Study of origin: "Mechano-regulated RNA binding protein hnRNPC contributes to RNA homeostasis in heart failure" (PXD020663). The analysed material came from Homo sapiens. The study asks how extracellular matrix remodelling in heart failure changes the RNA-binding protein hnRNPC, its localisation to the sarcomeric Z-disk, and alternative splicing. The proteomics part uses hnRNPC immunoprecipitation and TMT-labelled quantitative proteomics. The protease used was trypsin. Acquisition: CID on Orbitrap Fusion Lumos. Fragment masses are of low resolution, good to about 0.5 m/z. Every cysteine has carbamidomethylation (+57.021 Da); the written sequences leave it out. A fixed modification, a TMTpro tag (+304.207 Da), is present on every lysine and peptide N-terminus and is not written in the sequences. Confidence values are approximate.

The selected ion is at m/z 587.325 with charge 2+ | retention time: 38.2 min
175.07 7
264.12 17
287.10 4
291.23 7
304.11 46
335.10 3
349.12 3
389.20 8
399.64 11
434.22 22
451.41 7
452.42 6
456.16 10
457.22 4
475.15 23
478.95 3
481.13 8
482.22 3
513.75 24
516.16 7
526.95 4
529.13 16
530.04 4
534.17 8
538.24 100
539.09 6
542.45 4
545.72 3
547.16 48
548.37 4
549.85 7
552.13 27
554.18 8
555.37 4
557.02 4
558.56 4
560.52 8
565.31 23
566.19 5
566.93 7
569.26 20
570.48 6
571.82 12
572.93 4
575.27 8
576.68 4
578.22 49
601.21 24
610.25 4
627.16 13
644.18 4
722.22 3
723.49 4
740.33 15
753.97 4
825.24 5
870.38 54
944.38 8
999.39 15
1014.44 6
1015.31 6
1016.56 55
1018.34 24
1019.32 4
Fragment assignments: y1 175.07, y2 304.11, y5 627.16, y6 740.33, b1 434.22, b2 547.16, b3 644.18, b5 870.38, b6 999.39, y2-NH3 287.10, y5-NH3 610.25, y6-H2O 722.22, b2-H2O 529.13, p-H2O++ 578.22, b2-H2O M+1 530.04
Best candidate: ELPPEER (prob. 90%)
Modified residues: only the fixed ones
Theoretical neutral mass: 1172.6362 Da
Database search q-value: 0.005
Protein: Dystrophin (DMD, P11532)
Protein's organism: Homo sapiens
Neutral mass: 1172.635 Da